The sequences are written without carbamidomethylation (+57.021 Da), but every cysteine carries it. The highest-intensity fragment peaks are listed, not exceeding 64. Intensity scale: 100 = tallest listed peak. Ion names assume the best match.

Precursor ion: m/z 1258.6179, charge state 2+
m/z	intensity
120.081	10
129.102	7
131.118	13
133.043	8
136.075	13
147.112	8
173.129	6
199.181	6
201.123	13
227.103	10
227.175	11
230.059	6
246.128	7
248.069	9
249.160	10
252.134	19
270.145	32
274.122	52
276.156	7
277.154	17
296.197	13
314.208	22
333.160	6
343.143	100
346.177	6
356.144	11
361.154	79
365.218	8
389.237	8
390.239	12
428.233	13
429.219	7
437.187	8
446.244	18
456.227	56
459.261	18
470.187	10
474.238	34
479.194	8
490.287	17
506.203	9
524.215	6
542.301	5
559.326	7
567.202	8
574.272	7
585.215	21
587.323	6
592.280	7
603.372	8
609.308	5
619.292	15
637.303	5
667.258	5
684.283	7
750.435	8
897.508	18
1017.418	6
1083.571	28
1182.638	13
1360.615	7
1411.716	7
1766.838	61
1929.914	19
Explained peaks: 147.112 y1, 276.156 y2, 389.237 y3, 490.287 y4, 603.372 y5, 750.435 y6, 897.508 y7, 1083.571 y9, 1182.638 y10, 1411.716 y12, 1766.838 y15, 1929.914 y16, 274.122 b2, 361.154 b3, 474.238 b4, 587.323 b5, 129.102 y1-H2O, 343.143 b3-H2O, 456.227 b4-H2O, 246.128 a2, 333.160 a3, 446.244 a4, 559.326 a5, 173.129 internal SI-CO, 199.181 internal II-CO, 201.123 internal SI, 227.103 internal PE, 227.175 internal II, 230.059 internal CS-H2O, 248.069 internal CS, 249.160 internal IY-CO, 277.154 internal IY, 296.197 internal SII-H2O, 314.208 internal SII, 356.144 internal PEE, 390.239 internal IIY, 470.187 internal PEEN, 585.215 internal PEEND, 684.283 internal PEENDV, 120.081 imm. F, 133.043 imm. C(cam), 136.075 imm. Y
Candidate peptides: {"LCSIIYPEENDVGEFFLTLEK": "secure, 99%"}
Modified residues: only the fixed ones
Formula: C115H174N24O37S
Share of listed intensity explained: 79%
Bond coverage: 15 of 20
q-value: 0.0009
Measured neutral mass: 2515.221 Da
Residues whose order the peaks leave open: L1-C2, P7-E9, N10-D11, G13-E14

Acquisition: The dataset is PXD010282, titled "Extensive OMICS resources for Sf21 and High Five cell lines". The study's record names Spodoptera frugiperda and Trichoplusia ni. The digest was prepared with trypsin. Processing: isotope clusters collapsed and converted to charge 1; other peaks left as measured.